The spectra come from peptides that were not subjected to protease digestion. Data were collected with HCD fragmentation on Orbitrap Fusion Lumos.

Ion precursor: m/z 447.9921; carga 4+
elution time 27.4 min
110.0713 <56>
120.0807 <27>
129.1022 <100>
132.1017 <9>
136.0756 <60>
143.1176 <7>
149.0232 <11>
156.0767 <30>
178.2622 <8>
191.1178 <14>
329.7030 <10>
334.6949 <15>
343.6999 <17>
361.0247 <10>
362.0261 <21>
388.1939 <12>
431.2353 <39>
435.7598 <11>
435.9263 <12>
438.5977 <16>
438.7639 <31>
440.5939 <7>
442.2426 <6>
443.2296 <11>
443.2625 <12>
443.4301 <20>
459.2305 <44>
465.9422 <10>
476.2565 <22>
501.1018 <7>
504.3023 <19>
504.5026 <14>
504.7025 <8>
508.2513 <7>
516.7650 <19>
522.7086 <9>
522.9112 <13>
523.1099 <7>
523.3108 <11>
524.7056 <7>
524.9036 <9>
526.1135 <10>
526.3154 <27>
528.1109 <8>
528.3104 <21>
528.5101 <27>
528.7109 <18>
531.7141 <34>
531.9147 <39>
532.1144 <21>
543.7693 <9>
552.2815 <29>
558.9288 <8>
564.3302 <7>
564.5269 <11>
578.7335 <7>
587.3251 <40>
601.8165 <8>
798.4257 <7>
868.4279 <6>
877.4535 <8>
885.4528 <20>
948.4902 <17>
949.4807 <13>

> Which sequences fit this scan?
RSGSAKVAFSAIRSTNH
Assignment confidence: very strong, 99%

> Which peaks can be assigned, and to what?
156.08  y1
798.43  y7
885.45  y8
443.23  y8^2
516.77  y9^2
552.28  y10^2
601.82  y11^2
388.19  b4
459.23  b5
587.33  b6
343.70  b7^2
868.43  y8-NH3
508.25  y9-NH3^2
543.77  y10-NH3^2
334.69  b7-H2O^2
431.24  a5
110.07  Imm-H
120.08  Imm-F

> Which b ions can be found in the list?
b4, b5, b6 and b7.